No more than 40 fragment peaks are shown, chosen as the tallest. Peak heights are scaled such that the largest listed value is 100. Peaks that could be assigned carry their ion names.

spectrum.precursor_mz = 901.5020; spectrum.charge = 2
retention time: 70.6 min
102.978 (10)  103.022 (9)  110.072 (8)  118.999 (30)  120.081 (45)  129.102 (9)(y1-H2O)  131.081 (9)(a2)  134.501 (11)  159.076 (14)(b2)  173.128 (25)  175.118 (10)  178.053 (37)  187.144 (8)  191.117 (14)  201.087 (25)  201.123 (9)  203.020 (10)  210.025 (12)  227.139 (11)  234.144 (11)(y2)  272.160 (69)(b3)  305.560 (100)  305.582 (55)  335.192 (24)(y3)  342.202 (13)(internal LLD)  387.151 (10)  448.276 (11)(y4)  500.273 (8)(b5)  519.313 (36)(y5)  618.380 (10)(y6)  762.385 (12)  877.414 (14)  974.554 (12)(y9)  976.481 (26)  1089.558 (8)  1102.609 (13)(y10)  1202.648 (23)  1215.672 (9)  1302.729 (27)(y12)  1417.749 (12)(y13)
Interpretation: SALLDSIQN[Deamidated]LQVALTSK
Conf.: likely
Runners-up: SALLDSIQNLQ[Deamidated]VALTSK [unlikely]
From protein: Collagen alpha-3(VI) chain (Col6a3, E9PWQ3)

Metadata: organism=Mus musculus. Sample details: treatment: pulsed SILAC heavy lysine diet. Digestion was done with trypsin. Fragmentation was done with HCD.